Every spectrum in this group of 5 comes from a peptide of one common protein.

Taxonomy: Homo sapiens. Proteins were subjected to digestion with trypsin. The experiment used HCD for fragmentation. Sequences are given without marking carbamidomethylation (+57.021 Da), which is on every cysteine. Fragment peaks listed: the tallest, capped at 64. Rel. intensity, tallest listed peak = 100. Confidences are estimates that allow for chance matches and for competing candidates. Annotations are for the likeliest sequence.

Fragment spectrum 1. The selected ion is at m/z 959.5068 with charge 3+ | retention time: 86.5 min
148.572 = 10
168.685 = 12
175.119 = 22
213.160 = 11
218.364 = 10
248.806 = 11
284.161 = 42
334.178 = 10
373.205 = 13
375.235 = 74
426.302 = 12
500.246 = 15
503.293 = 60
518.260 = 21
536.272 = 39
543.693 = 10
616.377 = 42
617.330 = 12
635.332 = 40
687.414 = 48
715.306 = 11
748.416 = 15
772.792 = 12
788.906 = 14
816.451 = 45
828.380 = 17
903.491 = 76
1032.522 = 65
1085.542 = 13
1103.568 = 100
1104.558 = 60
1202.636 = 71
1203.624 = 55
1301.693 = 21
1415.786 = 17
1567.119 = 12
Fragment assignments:
175.119 y1+ +R
375.235 y3+ +SL
503.293 y4+ +Q
616.377 y5+ +L
687.414 y6+ +A
816.451 y7+ +E
903.491 y8+ +S
1032.522 y9+ +E
1103.568 y10+ +A
1202.636 y11+ +V
1301.693 y12+ +V
373.205 b4+
536.272 b5+ +Y
635.332 b6+ +V
748.416 b7+ +I
1085.542 y10-H2O+
284.161 b3-H2O+
518.260 b5-H2O+
617.330 b6-H2O+
213.160 internal-VI
334.178 internal-VAY
What it could be: {"TTVAYVINEASQGQLVVAESEALQSLR": "firm"}

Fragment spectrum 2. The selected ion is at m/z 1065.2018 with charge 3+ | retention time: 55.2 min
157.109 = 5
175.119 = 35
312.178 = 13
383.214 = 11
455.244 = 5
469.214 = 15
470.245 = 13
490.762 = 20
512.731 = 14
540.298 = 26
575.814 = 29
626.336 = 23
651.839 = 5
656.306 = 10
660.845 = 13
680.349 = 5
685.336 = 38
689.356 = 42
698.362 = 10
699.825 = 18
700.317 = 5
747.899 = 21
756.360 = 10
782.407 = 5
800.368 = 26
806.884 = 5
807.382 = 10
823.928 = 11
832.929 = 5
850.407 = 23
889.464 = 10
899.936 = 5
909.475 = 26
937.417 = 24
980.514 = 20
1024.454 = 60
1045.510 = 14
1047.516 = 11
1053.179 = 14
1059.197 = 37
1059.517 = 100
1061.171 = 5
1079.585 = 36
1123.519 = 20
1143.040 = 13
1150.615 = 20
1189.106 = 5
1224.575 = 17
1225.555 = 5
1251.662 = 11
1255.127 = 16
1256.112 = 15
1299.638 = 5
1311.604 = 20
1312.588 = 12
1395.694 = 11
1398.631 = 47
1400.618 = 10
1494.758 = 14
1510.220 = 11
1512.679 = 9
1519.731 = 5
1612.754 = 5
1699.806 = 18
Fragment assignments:
175.119 y1+ +R
312.178 y2+ +H
383.214 y3+ +A
470.245 y4+ +S
685.336 y6+ +SQ
800.368 y7+ +D
937.417 y8+ +H
469.214 y8++
1024.454 y9+ +S
512.731 y9++
1123.519 y10+ +V
1224.575 y11+ +T
1311.604 y12+ +S
656.306 y12++
1398.631 y13+ +S
699.825 y13++
756.360 y14++ +L
1612.754 y15+ +T
806.884 y15++
1699.806 y16+ +S
850.407 y16++
899.936 y17++ +V
1143.040 y23++
909.475 b8+
455.244 b8++
980.514 b9+ +A
490.762 b9++
1079.585 b10+ +V
540.298 b10++
1150.615 b11+ +A
575.814 b11++
1251.662 b12+ +T
626.336 b12++
698.362 b14++ +SG
747.899 b15++ +V
1255.127 b25++
1510.220 b30++
157.109 y1-H2O+
660.845 b13-H2O++
689.356 b14-H2O++
782.407 b16-H2O++
832.929 b17-H2O++
889.464 b18-H2O++
1189.106 b24-NH3++
1059.197 parent-H2O+++
1059.517 parent-NH3+++
What it could be: {"RPQAVIEDAVATSGVSTLSSTVSHDSQSAHR": "firm"}

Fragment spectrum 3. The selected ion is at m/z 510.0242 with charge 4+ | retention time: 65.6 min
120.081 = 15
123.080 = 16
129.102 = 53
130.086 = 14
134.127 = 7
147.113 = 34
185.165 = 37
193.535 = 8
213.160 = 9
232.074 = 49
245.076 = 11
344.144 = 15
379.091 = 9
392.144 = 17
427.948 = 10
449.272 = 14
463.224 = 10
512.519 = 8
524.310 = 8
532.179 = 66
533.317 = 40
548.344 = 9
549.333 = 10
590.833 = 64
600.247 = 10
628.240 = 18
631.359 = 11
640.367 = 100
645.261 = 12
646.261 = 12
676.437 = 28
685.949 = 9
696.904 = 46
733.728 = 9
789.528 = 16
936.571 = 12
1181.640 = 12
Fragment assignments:
147.113 y1+ +K
449.272 y4+ +SSK
548.344 y5+ +V
676.437 y6+ +K
789.528 y7+ +L
936.571 y8+ +F
533.317 y9++ +E
590.833 y10++ +D
640.367 y11++ +V
696.904 y12++ +L
232.074 b2+ +AC
532.179 b5+ +AND
645.261 b6+ +L
129.102 y1-H2O+
130.086 y1-NH3+
524.310 y9-H2O++
631.359 y11-H2O++
628.240 b6-NH3+
185.165 internal-LV-CO
213.160 internal-LV
245.076 internal-DE
344.144 internal-VDE
392.144 internal-DEF
120.081 immonium F
What it could be: {"ACANDLLVDEFLKVSSKK": "firm"}

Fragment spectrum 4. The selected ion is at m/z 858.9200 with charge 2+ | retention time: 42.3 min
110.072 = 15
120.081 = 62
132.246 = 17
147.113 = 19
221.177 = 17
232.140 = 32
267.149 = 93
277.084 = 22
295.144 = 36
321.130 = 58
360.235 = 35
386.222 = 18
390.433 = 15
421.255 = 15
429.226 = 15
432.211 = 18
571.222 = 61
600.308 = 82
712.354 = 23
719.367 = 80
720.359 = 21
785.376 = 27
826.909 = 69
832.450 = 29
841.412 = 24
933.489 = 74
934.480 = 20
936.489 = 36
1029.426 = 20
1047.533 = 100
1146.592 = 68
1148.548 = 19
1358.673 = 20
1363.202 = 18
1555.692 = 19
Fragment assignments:
232.140 y2+ +GR
360.235 y3+ +K
719.367 y6+ +TEE
832.450 y7+ +I
933.489 y8+ +T
1047.533 y9+ +N
1146.592 y10+ +V
785.376 y13++ +FEM(ox)
295.144 b2+ +FF
571.222 b4+ +EM(ox)
600.308 y5-H2O+
267.149 a2+
826.909 parent-CH4SO++
277.084 internal-EM(ox)
120.081 immonium F
What it could be: {"FFEM(ox)VNTITEEKGR": "firm"}

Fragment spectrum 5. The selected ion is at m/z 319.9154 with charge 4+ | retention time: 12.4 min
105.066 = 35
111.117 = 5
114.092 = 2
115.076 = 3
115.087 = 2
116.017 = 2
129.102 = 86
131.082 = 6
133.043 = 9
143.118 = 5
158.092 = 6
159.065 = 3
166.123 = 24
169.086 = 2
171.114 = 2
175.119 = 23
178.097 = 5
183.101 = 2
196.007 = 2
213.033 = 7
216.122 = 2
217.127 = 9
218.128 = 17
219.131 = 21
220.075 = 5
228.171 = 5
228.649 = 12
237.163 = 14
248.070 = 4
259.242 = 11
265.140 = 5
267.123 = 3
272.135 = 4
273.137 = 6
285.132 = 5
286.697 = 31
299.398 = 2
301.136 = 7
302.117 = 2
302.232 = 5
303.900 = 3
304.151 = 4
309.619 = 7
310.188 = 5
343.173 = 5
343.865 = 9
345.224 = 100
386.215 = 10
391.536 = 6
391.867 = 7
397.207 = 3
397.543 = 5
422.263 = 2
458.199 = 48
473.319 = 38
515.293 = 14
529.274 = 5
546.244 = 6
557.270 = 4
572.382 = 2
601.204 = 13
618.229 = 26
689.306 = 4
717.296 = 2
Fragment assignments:
175.119 y1+ +R
345.224 y3+ +GI
473.319 y4+ +K
237.163 y4++
572.382 y5+ +V
286.697 y5++
422.263 y7++ +RD
515.293 y9++ +GE
343.865 y9+++
397.207 y10+++ +C
248.070 b2+ +SC
158.092 y1-NH3+
228.649 y4-NH3++
458.199 b8-NH3++
220.075 a2+
143.118 internal-GI-CO
171.114 internal-GI
228.171 internal-VK
272.135 internal-RD
343.173 internal-GER
133.043 immonium C(cam)
What it could be: {"SCGERDVKGIR": "firm"}

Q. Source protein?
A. Mitogen-activated protein kinase kinase kinase 5 (MAP3K5, Q99683).

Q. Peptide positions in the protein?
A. TTVAYVINEASQGQLVVAESEALQSLR (91-117), FFEMVNTITEEKGR (646-659), ACANDLLVDEFLKVSSKK (927-944), SCGERDVKGIR (1004-1014), RPQAVIEDAVATSGVSTLSSTVSHDSQSAHR (1209-1239).

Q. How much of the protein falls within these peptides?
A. Sequence coverage: 101/1374 residues, 7%.